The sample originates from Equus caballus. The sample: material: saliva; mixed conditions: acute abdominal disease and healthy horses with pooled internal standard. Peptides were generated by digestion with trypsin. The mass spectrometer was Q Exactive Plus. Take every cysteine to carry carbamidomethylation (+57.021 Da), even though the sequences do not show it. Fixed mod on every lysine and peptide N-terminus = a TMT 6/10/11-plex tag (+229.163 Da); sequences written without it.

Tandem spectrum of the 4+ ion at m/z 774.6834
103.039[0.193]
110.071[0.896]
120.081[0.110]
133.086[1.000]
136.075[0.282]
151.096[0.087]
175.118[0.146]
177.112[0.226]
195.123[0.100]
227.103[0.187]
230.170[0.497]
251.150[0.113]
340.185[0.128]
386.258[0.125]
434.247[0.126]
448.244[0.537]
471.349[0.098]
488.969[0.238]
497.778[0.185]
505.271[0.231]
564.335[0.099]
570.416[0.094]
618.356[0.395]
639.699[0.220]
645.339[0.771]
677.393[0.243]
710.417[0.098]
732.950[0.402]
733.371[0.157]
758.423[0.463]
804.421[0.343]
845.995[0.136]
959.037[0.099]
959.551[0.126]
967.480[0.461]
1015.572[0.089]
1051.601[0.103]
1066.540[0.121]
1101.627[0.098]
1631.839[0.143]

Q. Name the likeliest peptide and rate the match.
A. SNVDLHVLKPEPELVYADLGSSVR
How sure: very strong

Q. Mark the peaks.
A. y1 175.118, y4 448.244, y5 505.271, y6 618.356, y8 804.421, y9 967.480, y10 1066.540, y15 1631.839, b4 645.339, b5 758.423, b7++ 497.778, b9++ 732.950, b9+++ 488.969, b11++ 845.995, b11+++ 564.335, b13++ 959.037, b13+++ 639.699, b14++ 1015.572, b14+++ 677.393, b15+++ 710.417, internal-PE 227.103, internal-LH 251.150, internal-PEL 340.185, internal-LK 471.349, internal-VLK 570.416, imm(H) 110.071, imm(Y) 136.075, whole tag 230.170

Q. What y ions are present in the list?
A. y1, y4, y5, y6, y8, y9, y10 and y15.

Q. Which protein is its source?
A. Polymeric immunoglobulin receptor (PIGR, A0A9L0T780), residues 332 to 355.

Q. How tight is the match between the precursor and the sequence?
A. Theoretical m/z 774.6840; mass error -0.8 ppm.

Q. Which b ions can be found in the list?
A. b4, b5, b7, b9, b11, b13, b14 and b15.